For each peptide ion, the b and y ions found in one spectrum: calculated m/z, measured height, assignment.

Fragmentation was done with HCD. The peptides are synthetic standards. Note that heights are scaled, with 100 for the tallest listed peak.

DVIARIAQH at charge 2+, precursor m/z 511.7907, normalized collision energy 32
156.077 100 y1
215.103 22 b2
284.135 3 y2
328.187 5 b3
334.708 1 b6 2+
348.201 2 y6 2+
355.172 5 y3
399.224 1 b4
404.743 22 y7 2+
454.277 11 y8 2+
468.257 3 y4
555.325 11 b5
624.358 7 y5
668.409 7 b6
695.395 39 y6
739.446 24 b7
808.479 48 y7
867.505 85 b8

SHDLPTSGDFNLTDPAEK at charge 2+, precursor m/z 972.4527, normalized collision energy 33
147.113 4 y1
225.098 51 b2
276.155 11 y2
340.125 100 b3
444.245 63 y4
453.209 37 b4
559.272 5 y5
660.320 5 y6
773.404 6 y7
887.447 5 y8
1034.515 10 y9
1206.564 4 y11
1491.696 28 y14
1500.660 5 b14

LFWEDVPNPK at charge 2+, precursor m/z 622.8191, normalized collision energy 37
147.113 3 y1
244.166 71 y2
261.160 11 b2
277.668 1 y5 2+
358.208 9 y3
447.239 2 b3
455.261 100 y4
492.743 1 y8 2+
554.330 25 y5
576.282 1 b4
669.357 20 y6
691.309 1 b5
790.377 1 b6
798.399 25 y7
984.479 17 y8
1131.547 2 y9

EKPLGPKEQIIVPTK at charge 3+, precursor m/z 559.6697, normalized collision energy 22
147.113 2 y1
248.160 1 y2
258.145 4 b2
335.729 1 y6 2+
345.213 9 y3
355.198 1 b3
399.758 1 y7 2+
440.250 1 b8 2+
444.282 2 y4
464.279 1 y8 2+
468.282 2 b4
504.280 1 b9 2+
525.303 1 b5
528.327 1 y9 2+
557.366 4 y5
560.822 2 b10 2+
576.853 3 y10 2+
605.364 8 y11 2+
617.364 1 b11 2+
622.356 1 b6
661.906 3 y12 2+
666.898 2 b12 2+
670.450 2 y6
710.432 100 y13 2+
750.451 1 b7
765.948 1 b14 2+
798.508 1 y7
927.551 1 y8
1209.720 1 y11

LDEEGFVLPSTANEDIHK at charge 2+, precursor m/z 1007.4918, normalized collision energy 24
147.113 1 y1
229.118 2 b2
284.172 3 y2
358.161 2 b3
397.256 2 y3
487.203 3 b4
512.283 2 y4
556.273 1 y10 2+
612.815 1 y11 2+
641.325 1 y5
691.293 12 b6
735.883 1 y13 2+
755.368 3 y6
764.394 3 y14 2+
790.362 24 b7
826.405 3 y7
828.915 1 y15 2+
893.436 3 y16 2+
903.446 19 b8
927.453 2 y8
934.439 1 b17 2+
950.950 1 y17 2+
1000.499 1 b9
1014.485 4 y9
1087.531 1 b10
1111.538 100 y10
1188.578 1 b11
1224.622 35 y11
1259.615 1 b12
1323.690 14 y12
1470.759 2 y13
1527.780 3 y14
1617.728 1 b15
1656.823 1 y15
1730.812 1 b16

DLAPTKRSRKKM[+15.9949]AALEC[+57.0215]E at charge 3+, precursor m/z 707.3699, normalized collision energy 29
148.060 46 y1
229.118 30 b2
308.091 63 y2
785.946 11 b14 2+
842.488 33 b15 2+
907.009 100 b16 2+
910.977 28 y15 2+
946.496 11 y16 2+

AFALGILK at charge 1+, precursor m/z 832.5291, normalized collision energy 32
147.113 12 y1
260.197 15 y2
290.150 20 b3
430.302 45 y4
460.255 91 b5
543.386 14 y5
573.340 100 b6
614.424 21 y6
686.424 13 b7

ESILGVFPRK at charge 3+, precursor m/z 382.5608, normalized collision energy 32
147.113 7 y1
200.637 5 y3 2+
217.082 4 b2
274.171 33 y4 2+
303.214 5 y2
323.705 8 y5 2+
352.216 39 y6 2+
400.267 90 y3
408.758 22 y7 2+
547.335 100 y4
646.404 15 y5
703.425 71 y6
816.509 14 y7